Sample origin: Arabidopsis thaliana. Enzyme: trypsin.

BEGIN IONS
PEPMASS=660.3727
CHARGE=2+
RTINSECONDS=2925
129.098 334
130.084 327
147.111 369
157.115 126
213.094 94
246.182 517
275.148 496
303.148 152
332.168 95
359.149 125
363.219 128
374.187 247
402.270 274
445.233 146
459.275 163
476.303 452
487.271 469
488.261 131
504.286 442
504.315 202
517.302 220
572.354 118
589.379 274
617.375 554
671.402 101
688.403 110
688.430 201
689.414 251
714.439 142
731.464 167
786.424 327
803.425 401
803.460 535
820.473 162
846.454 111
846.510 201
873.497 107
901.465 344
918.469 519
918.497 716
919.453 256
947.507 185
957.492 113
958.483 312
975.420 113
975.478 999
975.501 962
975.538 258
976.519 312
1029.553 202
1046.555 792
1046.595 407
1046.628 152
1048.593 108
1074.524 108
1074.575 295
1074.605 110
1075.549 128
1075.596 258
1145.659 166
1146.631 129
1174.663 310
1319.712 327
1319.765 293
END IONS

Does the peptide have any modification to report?
No, there is none to report.

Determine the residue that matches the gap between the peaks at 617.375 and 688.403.
A residue mass of 71.037, that of alanine (A), matches the observed gap of 71.028.

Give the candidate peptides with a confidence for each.
RYAILADDGVVK
P(correct): 99%

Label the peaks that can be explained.
ion	m/z
y1	147.111
y2	246.182
b2-NH3	303.148
a3	363.219
b3-NH3	374.187
y4	402.270
b4-NH3	487.271
b4	504.286
y5	517.302
a5	589.379
b5	617.375
b6	688.403
b7-NH3	786.424
b7	803.425
b8	918.469
b9-H2O	957.492
b9	975.501
a10	1046.555
b10	1074.575

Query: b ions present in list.
b4, b5, b6, b7, b8, b9 and b10.